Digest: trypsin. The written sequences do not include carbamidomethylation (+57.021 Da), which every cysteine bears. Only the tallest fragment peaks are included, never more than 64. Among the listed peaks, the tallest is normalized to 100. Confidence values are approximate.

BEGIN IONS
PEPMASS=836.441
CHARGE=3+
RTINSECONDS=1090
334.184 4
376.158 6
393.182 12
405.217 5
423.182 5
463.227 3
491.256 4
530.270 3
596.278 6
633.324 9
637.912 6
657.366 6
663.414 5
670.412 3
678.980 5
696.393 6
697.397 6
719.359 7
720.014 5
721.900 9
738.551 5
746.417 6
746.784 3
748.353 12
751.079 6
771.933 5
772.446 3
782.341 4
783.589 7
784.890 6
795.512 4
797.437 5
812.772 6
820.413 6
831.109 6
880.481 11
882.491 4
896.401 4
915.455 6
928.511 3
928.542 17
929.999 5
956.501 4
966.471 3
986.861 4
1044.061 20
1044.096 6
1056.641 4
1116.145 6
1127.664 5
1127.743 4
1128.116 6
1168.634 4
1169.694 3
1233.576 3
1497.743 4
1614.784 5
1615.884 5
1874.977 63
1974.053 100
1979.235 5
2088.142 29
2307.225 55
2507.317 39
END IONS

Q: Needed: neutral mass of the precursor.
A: Result 2506.301 Da; calc: (m/z − 1.00728) × 3.

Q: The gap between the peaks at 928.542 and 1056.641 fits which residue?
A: The gap amounts to 128.099; the matching residue is lysine (K) at residue mass 128.095.

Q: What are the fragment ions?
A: 928.54 -> y8; 1056.64 -> y9 +K; 1127.66 -> y10 +A; 657.37 -> y12 2+ +GE; 721.90 -> y13 2+ +E; 880.48 -> y16 2+ +FAV; 1874.98 -> y17 +D; 1974.05 -> y18 +V; 1044.06 -> y19 2+ +I; 2307.23 -> y21 +GY; 633.32 -> b6; 748.35 -> b7 +D; 966.47 -> b9 +FA; 1233.58 -> b12-H2O; 2507.32 -> precursor; 491.26 -> int YIVD

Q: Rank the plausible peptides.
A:
1) AEGYIVDFAVEGEAKPELEVTLK, 0.99

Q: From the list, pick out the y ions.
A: y8, y9, y10, y12, y13, y16, y17, y18, y19 and y21.